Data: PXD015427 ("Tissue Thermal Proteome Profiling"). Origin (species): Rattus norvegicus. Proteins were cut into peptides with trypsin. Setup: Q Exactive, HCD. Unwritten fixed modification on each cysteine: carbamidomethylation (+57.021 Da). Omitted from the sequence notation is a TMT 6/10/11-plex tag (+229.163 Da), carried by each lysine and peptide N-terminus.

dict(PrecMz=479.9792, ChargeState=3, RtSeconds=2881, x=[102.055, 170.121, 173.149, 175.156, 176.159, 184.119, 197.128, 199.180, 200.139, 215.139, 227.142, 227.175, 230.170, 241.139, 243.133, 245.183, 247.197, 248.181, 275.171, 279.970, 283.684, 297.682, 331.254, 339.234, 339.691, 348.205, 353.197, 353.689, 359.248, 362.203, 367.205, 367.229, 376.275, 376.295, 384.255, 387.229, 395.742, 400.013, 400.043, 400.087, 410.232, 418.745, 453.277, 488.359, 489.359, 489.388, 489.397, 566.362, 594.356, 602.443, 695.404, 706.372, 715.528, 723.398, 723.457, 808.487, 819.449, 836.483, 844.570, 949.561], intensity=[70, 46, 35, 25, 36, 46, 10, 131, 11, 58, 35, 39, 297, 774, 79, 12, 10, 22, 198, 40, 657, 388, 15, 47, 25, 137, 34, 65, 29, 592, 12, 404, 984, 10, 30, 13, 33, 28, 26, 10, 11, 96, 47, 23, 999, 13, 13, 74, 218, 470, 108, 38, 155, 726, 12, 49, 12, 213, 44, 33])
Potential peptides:
1) HNLELLIK, 99%
Modifications: only the fixed ones
Calculated mass: 1436.9121 Da
Precursor error: +2.6 ppm
Explained intensity: 83%
Cleavages seen: 7 of 7
Peak labels: y1+ +K 376.275, y2+ +I 489.359, y2++ 245.183, y3+ +L 602.443, y4+ +L 715.528, y5+ +E 844.570, b1+ +H 367.229, b1++ 184.119, b2++ +N 241.139, b3+ +L 594.356, b3++ 297.682, b4+ +E 723.398, b4++ 362.203, b5+ +L 836.483, b5++ 418.745, b6+ +L 949.561, y1-NH3+ 359.248, b4-NH3+ 706.372, b4-H2O++ 353.197, b4-NH3++ 353.689, b5-NH3+ 819.449, b5-NH3++ 410.232, a1+ 339.234, a2+ 453.277, a3+ 566.362, a4+ 695.404, a5+ 808.487, internal-LL-CO 199.180, internal-LE-CO 215.139, internal-LL 227.175, internal-LE 243.133, immonium E 102.055, whole tag 230.170